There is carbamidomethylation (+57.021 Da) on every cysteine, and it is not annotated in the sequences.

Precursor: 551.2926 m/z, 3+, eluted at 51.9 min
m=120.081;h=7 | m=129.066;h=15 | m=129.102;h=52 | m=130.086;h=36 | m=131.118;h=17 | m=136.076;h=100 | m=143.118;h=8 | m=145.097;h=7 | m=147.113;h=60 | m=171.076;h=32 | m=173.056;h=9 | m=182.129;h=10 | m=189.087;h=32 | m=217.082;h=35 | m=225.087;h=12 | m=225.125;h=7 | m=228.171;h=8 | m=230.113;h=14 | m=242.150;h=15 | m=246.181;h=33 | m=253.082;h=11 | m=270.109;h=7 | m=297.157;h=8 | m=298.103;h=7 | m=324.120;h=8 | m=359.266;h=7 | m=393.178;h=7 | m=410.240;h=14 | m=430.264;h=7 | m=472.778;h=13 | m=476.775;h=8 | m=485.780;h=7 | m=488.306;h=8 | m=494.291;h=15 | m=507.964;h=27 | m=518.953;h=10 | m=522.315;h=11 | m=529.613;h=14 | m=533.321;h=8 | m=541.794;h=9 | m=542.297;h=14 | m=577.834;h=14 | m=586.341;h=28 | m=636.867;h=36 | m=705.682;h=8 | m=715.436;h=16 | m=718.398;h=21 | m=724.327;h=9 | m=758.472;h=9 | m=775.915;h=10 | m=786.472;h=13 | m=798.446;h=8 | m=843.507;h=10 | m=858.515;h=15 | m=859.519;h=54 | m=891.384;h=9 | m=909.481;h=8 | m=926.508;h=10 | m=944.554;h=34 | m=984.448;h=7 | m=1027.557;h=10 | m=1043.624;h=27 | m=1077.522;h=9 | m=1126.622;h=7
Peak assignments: 136.076 is Y immonium | 147.113 is y1 | 129.102 is y1-H2O | 636.867 is y12²⁺ | 130.086 is y1-NH3 | 217.082 is b2 | 944.554 is y9 | 246.181 is y2 | 189.087 is a2 | 586.341 is y11²⁺ | 1043.624 is y10 | 718.398 is y13²⁺ | 230.113 is internal TQ | 577.834 is y11-NH3²⁺ | 786.472 is y7 | 472.778 is y9²⁺ | 522.315 is y10²⁺ | 843.507 is y8 | 775.915 is y14²⁺ | 228.171 is y2-H2O | 359.266 is y3 | 393.178 is internal YTQ
Likeliest peptide: TDYTQVTGERAAIVK (99%)
Chemical formula: C71H118N20O25 | Monoisotopic mass: 1650.8577 Da | Error: -1.0 ppm | Share of listed intensity explained: 55% | Bonds covered: 11 of 14 | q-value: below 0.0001 | From protein: Titin isoform X1 (LOC113495447, A0A7E5VNR1) | Location: 3345-3359 | Neutral mass: 1650.856 Da

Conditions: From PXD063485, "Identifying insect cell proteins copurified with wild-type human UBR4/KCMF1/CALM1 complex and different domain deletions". Taxon: Trichoplusia ni. Conditions of this sample: strain: High Five cells; material: purified recombinant human UBR4/KCMF1/CALM1 complex with copurified insect proteins; extract: HisTrap affinity and size-exclusion purification. The peptides result from digestion with trypsin. Tandem mass spectra were obtained on Orbitrap Exploris 480 by means of HCD fragmentation.